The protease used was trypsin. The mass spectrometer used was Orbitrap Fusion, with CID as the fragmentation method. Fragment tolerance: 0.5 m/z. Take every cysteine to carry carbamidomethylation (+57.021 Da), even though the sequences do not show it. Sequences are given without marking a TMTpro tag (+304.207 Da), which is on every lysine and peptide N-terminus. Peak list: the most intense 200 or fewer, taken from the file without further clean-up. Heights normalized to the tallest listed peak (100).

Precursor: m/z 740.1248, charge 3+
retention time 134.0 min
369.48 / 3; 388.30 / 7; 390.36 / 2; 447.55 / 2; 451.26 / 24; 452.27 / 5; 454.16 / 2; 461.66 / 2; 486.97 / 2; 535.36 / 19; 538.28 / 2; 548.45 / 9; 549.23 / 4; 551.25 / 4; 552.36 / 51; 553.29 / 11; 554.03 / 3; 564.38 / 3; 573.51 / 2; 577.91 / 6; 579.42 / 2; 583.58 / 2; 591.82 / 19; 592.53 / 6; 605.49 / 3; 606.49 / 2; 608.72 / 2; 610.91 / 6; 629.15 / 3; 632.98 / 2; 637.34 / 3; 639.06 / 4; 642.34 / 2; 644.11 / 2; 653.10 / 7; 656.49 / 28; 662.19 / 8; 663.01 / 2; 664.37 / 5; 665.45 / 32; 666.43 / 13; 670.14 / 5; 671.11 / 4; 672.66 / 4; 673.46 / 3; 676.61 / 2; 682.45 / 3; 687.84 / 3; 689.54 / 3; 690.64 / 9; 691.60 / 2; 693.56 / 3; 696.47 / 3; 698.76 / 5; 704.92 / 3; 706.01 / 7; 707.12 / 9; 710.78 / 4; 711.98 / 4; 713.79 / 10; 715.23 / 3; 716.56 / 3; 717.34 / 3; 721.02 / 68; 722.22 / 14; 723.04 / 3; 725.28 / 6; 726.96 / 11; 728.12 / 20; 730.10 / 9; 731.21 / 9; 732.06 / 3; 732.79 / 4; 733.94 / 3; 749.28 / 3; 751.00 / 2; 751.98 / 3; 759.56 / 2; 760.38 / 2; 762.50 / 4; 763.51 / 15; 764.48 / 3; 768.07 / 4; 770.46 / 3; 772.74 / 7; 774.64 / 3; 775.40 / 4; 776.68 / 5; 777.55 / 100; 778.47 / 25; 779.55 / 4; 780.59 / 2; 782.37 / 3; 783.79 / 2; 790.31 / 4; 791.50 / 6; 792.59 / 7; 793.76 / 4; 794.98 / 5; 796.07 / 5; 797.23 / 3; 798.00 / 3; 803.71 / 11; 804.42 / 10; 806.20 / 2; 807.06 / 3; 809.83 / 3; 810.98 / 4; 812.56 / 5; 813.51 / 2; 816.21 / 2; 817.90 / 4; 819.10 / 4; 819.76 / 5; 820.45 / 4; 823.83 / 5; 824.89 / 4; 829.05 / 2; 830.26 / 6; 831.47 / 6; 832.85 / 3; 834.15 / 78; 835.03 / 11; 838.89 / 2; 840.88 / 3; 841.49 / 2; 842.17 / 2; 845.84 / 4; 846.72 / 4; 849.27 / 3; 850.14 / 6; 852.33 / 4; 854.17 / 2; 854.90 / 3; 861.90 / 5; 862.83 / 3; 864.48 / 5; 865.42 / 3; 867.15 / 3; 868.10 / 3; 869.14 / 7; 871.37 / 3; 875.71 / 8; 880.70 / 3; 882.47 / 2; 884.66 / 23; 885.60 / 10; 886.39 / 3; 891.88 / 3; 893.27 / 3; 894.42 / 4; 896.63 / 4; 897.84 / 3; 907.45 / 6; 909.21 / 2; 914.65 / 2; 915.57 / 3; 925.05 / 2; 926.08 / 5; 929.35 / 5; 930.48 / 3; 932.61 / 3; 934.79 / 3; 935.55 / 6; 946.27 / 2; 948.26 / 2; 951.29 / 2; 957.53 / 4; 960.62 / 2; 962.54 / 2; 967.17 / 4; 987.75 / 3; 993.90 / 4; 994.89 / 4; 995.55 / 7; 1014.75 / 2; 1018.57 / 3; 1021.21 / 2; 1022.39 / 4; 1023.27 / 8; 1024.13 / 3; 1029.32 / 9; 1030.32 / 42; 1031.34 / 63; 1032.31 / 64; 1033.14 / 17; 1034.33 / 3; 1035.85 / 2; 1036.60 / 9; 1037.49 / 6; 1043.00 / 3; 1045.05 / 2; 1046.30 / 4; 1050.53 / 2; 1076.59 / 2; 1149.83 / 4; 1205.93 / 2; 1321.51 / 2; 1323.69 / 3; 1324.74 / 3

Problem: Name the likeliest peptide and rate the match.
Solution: KGQFIEELITK (99%)

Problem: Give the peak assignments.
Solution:
ion	m/z
y1	451.26
y1 M+1	452.27
b4^2+ or y2-NH3	535.36
y2	552.36
y2 M+1	553.29
b5^2+	591.82
b6^2+	656.49
y3	665.45
y3 M+1	666.43
b7^2+	721.02
b8^2+	777.55
b9^2+	834.15
b10^2+	884.66
y6	1036.60
y6 M+1	1037.49

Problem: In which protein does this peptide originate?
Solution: Activating signal cointegrator 1 (TRIP4, Q15650), residues 60 to 70.